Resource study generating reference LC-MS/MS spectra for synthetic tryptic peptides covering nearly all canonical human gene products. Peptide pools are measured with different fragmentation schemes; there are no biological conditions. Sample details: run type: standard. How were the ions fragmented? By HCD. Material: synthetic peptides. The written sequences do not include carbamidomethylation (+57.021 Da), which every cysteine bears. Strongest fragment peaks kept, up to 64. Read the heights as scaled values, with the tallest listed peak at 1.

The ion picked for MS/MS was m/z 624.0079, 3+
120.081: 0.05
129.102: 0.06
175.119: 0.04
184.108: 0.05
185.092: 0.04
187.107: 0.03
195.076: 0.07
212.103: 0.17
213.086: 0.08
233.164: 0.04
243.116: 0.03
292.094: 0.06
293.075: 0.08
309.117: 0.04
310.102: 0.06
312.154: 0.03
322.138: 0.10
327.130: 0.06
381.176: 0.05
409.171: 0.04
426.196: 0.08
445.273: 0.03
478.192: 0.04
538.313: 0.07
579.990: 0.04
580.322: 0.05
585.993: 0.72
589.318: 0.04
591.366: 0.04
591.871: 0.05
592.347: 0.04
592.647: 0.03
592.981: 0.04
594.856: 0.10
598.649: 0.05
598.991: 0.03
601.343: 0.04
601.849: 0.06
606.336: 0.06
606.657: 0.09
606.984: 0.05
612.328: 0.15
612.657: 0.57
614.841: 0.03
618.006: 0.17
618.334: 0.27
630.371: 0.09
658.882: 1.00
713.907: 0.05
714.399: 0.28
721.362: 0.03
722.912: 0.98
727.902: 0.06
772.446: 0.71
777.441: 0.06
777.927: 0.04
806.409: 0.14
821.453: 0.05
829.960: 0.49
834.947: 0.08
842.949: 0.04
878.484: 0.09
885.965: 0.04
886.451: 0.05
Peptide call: NPDVQGALWQIFLGRR, 0.99
Molecular formula: C85H132N26O22
Theoretical neutral mass: 1869.0009 Da
Precursor error: +0.5 ppm
Cleavages seen: 10 of 15
Stretches of unproven order: Q10-R15
Labelled peaks:
immonium F: 120.081
y1+: 175.119
a2+: 184.108
internal-PD-CO: 185.092
b2-NH3+: 195.076
b2+: 212.103
internal-PD: 213.086
b3-H2O+: 309.117
b3-NH3+: 310.102
internal-PDV: 312.154
b3+: 327.130
b4-NH3+: 409.171
b4+: 426.196
y7++: 445.273
y8++: 538.313
y15+++: 585.993
y9++: 594.856
prec-H2O+++: 618.006
prec-NH3+++: 618.334
y10++: 630.371
y11++: 658.882
y12-NH3++: 714.399
y12++: 722.912
y13++: 772.446
y14-NH3++: 821.453
y14++: 829.960
y15++: 878.484